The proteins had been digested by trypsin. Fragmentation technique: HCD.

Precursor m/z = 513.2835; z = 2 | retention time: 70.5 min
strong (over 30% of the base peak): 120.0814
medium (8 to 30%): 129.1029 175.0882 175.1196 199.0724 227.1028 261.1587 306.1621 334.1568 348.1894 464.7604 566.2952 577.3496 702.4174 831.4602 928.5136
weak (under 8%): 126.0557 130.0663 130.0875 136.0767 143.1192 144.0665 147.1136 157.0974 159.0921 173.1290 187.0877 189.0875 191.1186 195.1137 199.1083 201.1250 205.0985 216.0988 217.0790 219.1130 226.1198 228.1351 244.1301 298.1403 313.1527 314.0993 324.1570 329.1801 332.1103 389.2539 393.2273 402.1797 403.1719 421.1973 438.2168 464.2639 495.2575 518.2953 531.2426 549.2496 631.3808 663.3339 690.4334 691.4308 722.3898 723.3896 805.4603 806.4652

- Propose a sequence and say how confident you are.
  PPEALEITR 99%

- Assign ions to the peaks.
  m/z 175.1196: y1
m/z 195.1137: b2
m/z 298.1403: internal-PEA
m/z 324.1570: b3
m/z 389.2539: y3
m/z 464.7604: y8^2
m/z 518.2953: y4
m/z 631.3808: y5
m/z 702.4174: y6
m/z 831.4602: y7
m/z 928.5136: y8

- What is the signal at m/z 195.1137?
  The peak at m/z 195.1137 belongs to b2, i.e. the first 2 residues (PP), charge 1+.

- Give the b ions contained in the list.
  b2 and b3.